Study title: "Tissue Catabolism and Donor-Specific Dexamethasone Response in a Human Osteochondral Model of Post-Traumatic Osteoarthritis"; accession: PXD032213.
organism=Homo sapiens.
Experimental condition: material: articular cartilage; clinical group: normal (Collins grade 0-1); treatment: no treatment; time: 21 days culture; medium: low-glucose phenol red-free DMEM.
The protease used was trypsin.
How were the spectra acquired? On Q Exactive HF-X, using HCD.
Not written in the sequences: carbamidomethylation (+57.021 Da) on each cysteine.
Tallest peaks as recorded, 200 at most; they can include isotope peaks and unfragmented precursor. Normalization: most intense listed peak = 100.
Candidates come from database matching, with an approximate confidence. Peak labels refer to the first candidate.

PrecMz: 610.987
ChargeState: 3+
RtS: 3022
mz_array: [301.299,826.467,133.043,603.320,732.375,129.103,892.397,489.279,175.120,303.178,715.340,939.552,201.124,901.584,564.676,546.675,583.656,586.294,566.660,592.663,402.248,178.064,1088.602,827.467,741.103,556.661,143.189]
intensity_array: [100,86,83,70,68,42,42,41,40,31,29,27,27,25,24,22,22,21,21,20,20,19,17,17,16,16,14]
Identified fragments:
m/z 175.120: y1
m/z 303.178: y2
m/z 402.248: y3
m/z 489.279: y4
m/z 603.320: y5
m/z 732.375: y6
m/z 892.397: y7
m/z 826.467: b7
m/z 939.552: b8
m/z 586.294: y5-17
m/z 715.340: y6-17
m/z 133.043: imm(C(cam))
m/z 827.467: b7 iso1
Match: KIIQDIDLCENSVQR
How sure: very high, 99%
Modified residues: only the fixed ones
Calculated mass: 1829.9305 Da
Matched intensity: 60%
Organism: Homo sapiens
Observed mass: 1829.939 Da
Order not shown by the fragments: K1-D7